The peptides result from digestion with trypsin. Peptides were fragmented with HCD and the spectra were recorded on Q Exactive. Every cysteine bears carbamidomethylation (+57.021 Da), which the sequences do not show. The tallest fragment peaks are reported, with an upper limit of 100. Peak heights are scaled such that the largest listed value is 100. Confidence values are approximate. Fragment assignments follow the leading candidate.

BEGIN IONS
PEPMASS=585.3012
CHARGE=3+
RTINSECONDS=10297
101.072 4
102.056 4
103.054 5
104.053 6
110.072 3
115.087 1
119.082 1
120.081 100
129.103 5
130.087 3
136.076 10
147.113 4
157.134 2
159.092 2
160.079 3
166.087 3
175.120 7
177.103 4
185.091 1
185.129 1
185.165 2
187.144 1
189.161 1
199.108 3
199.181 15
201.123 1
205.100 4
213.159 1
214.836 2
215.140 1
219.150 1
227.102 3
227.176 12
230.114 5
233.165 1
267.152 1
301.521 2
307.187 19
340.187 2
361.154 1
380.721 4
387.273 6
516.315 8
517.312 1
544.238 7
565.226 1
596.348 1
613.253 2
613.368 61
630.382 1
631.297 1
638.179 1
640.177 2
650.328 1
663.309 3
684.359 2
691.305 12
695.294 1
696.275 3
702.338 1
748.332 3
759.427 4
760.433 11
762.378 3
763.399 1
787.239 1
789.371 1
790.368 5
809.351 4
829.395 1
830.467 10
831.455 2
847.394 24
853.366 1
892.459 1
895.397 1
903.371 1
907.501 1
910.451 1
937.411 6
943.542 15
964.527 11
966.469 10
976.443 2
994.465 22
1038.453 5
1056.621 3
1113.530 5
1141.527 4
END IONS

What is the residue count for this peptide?
Number of residues: 14.

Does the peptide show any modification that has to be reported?
Yes, modified as follows: deamidation on Q11.

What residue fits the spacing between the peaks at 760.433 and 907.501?
The gap amounts to 147.068; the matching residue is phenylalanine (F) at residue mass 147.068.

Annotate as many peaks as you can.
175.120 → y_1
387.273 → y_3
516.315 → y_4
613.368 → y_5
307.187 → y_5++
760.433 → y_6
380.721 → y_6++
907.501 → y_7
964.527 → y_8
544.238 → b_4
691.305 → b_5
790.368 → b_6
847.394 → b_7
994.465 → b_8
1141.527 → b_9
596.348 → y_5-NH3
829.395 → b_7-H2O
976.443 → b_8-H2O
102.056 → a_1
663.309 → a_5
762.378 → a_6
966.469 → a_8
1113.530 → a_9
185.165 → internal-IV-CO
199.108 → internal-PQ[+0.9840]-CO
213.159 → internal-IV
227.102 → internal-PQ[+0.9840]
340.187 → internal-PQ[+0.9840]I
120.081 → imm(F)

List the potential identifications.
{"EREEFVGFFPQ[+0.9840]IVR": "99%"}